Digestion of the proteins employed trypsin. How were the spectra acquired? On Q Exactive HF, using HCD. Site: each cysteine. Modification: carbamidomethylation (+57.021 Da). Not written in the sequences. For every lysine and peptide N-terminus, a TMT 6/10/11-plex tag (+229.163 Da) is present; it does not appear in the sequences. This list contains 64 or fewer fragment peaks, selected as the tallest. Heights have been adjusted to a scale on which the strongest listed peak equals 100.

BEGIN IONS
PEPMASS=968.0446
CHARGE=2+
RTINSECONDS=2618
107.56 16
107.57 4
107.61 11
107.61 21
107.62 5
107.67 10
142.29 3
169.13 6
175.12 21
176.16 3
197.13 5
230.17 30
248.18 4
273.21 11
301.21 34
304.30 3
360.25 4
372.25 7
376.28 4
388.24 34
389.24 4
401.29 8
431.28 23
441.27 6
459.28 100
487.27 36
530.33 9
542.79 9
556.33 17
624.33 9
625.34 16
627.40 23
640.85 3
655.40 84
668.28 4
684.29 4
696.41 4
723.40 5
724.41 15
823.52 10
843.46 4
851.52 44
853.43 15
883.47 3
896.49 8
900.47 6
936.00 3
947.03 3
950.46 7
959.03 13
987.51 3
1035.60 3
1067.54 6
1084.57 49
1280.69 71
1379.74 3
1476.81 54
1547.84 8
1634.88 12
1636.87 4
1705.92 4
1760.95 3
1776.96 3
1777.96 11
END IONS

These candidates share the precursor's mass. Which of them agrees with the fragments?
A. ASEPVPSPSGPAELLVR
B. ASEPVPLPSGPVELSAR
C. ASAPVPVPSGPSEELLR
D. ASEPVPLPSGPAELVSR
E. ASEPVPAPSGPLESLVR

C
b and y ions matched in the spectrum: 6 for A, 6 for B, 22 for C, 6 for D and 6 for E.

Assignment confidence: high, 99%
Ions assigned: b3 459.28, b5 655.40, y12 1280.69, y14 1476.81, y10 1084.57, b7 851.52, b2 388.24, b1 301.21, intact tag 230.17, a5 627.40, a3 431.28, y1 175.12, b4 556.33, parent-H2O^2 959.03, y16 1634.88, a1 273.21, a7 823.52, y4 530.33, y10^2 542.79, y15 1547.84, y3 401.29, y10-NH3 1067.54, y8 900.47, b3-H2O 441.27, int(PV-CO) 169.13, int(PV) 197.13, y7 843.46, a2 360.25, y9 987.51, y12^2 640.85, y13 1379.74, b9 1035.60, b16 1760.95